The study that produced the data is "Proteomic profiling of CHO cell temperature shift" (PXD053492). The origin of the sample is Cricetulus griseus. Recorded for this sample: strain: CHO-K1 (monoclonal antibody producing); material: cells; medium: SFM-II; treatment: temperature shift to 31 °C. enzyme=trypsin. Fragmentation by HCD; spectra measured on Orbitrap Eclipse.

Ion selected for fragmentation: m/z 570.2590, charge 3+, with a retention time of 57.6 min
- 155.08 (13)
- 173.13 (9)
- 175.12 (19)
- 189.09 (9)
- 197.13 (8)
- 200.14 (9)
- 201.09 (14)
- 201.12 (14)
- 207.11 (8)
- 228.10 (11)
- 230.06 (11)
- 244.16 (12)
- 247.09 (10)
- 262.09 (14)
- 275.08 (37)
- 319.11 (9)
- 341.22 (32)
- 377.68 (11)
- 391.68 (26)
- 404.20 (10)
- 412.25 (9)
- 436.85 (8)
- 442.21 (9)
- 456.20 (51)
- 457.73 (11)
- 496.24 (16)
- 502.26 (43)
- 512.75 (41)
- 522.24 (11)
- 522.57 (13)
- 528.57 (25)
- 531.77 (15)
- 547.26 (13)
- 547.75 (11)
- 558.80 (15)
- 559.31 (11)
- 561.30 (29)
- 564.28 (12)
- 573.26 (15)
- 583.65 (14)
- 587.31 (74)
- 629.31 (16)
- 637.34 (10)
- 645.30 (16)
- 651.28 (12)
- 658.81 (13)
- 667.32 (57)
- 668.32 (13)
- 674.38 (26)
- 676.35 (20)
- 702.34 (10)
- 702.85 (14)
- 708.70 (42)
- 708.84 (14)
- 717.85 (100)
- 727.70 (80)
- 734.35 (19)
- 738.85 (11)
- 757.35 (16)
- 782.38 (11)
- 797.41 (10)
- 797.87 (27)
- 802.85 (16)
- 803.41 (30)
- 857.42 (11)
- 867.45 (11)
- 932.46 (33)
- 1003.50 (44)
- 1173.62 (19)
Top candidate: NC[+57.0215]TC[+57.0215]GLAEELEREK (0.99)
Mods: carbamidomethylation on C2 and carbamidomethylation on C4
Formula: C67H113N21O27S2
Precursor error: -0.3 ppm
Bonds covered: 10 of 13
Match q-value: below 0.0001
From protein: Anamorsin (Ciapin1, G3HIL4)
Location: 246-259
Protein's organism: Cricetulus griseus
Order not shown by the fragments: E11-K14
Ions assigned:
- int. AE, 201.09
- a2, 247.09
- int. C[+57.0215]T, 262.09
- b2, 275.08
- int. TC[+57.0215]G, 319.11
- y7-H2O²⁺, 457.73
- y8²⁺, 502.26
- y9²⁺, 558.80
- y4, 561.30
- y10²⁺, 587.31
- y11-NH3²⁺, 658.81
- y11²⁺, 667.32
- y5, 674.38
- y12-H2O²⁺, 708.84
- y12²⁺, 717.85
- y13²⁺, 797.87
- y6, 803.41
- y7, 932.46
- y8, 1003.50
- y10, 1173.62